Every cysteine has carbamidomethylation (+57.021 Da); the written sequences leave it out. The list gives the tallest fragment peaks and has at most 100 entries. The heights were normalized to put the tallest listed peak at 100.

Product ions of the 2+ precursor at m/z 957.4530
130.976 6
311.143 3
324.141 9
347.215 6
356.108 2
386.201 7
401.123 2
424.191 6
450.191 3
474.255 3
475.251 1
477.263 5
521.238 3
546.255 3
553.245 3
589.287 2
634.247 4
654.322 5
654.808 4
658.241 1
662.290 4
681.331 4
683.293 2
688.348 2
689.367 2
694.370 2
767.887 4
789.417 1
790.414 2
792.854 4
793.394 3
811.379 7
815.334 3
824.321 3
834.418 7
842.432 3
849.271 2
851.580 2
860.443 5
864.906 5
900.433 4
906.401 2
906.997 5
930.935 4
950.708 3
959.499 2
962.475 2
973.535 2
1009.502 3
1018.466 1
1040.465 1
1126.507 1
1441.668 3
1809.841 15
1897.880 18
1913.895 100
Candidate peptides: {"NAHTEECVLATVDPTEK": "90%"}
Theoretical neutral mass: 1912.8837 Da
Precursor mass error: +4.1 ppm
Share of listed intensity explained: 46%
Cleavages seen: 9 of 16
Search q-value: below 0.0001
Species: Schizosaccharomyces pombe
Observed mass: 1912.891 Da
Order not fixed by the main ion series: H3-T4, E6-V8, A10-T11, P14-K17
Fragment assignments: y4 (474.255), y5 (589.287), y6 (688.348), y8 (860.443), y9 (973.535), y12 2+ (681.331), y15 2+ (864.906), y16 2+ (900.433), b4 (424.191), b5 (553.245), y8-H2O (842.432), b12-NH3 2+ (654.808), parent (1913.895)

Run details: Sample from Schizosaccharomyces pombe 927. Recorded for this sample: material: mitochondria; extract: anti-cMyc immunoprecipitate. Protease used: trypsin. Spectrometer: timsTOF Pro.